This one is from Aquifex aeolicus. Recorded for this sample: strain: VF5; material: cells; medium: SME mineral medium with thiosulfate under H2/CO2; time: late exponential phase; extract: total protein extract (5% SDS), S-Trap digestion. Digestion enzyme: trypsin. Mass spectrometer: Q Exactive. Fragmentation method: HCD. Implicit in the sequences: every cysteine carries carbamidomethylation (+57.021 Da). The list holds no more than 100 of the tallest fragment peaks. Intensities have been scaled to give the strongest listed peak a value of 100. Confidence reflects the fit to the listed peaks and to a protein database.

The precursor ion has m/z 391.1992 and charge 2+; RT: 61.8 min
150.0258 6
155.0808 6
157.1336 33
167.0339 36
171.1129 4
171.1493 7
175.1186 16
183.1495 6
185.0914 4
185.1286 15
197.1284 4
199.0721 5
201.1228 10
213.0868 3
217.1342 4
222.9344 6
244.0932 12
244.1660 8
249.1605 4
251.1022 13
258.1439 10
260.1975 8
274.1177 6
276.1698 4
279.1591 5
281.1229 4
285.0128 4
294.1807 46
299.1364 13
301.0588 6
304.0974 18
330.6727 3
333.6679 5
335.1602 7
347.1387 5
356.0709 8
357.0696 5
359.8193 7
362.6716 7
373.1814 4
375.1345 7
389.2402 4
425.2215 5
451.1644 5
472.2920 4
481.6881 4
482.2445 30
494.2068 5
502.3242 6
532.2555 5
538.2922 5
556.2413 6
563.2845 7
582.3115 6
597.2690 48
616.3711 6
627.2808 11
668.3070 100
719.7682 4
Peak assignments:
668.3070,y6
597.2690,y5
294.1807,y2
157.1336,a2
482.2445,y4
304.0974,DGM internal
185.1286,b2
299.1364,y5++
244.0932,ADG internal
375.1345,ADGM internal
425.2215,y3
451.1644,DGMF internal
276.1698,y2-H2O
Match: IADGMFK
Assignment confidence: 0.98
Mods: none
Chemical formula: C35H56N8O10S
Monoisotopic mass: 780.3840 Da
Precursor error: -0.2 ppm
Explained intensity: 52%
Protein: Porin (aq_1862, O67714)
Species: Aquifex aeolicus
Observed mass: 780.384 Da
Residues the ladder does not order: F6-K7